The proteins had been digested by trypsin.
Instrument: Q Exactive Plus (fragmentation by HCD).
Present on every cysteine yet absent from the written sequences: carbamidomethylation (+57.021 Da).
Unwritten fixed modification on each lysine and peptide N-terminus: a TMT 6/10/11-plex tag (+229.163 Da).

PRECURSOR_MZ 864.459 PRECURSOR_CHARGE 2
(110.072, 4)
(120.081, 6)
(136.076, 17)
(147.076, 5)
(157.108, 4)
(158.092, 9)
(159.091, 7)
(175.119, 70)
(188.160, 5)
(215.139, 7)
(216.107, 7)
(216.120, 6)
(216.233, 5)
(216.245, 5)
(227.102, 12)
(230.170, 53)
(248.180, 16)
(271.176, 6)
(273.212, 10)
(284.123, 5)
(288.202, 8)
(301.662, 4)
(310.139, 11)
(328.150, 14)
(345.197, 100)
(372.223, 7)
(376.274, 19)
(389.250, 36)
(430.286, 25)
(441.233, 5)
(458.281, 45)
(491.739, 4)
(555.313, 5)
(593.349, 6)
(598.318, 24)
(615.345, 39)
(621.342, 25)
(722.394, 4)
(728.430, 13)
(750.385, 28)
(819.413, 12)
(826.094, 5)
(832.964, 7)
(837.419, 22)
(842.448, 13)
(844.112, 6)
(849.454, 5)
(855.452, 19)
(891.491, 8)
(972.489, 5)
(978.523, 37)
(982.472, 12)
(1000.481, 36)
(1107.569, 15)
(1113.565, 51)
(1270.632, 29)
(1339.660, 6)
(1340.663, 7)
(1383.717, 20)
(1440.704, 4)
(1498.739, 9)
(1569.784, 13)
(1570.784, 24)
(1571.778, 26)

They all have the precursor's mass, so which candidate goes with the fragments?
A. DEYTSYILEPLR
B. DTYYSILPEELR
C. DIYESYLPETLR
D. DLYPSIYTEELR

DIYESYLPETLR, choice C. Ion matches (b and y): 5 for A, 6 for B, 19 for C and 9 for D.

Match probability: 99%
Identified fragments: 136.08 imm Y; 157.11 y1-H2O; 158.09 y1-NH3; 175.12 y1; 215.14 TL internal; 227.10 PE internal; 230.17 cleaved tag; 271.18 y2-NH3; 288.20 y2; 310.14 PET-H2O internal; 328.15 PET internal; 345.20 b1; 372.22 y3-NH3; 389.25 y3; 430.29 a2; 441.23 LPET internal; 458.28 b2; 593.35 a3; 598.32 y5-NH3; 615.35 y5; 621.34 b3; 722.39 a4; 728.43 y6; 750.39 b4; 819.41 b5-H2O; 837.42 b5; 855.45 p-H2O 2+; 891.49 y7; 972.49 a6; 978.52 y8; 982.47 b6-H2O; 1000.48 b6; 1107.57 y9; 1113.57 b7; 1270.63 y10; 1339.66 b9; 1340.66 b9 M+1; 1383.72 y11; 1440.70 b10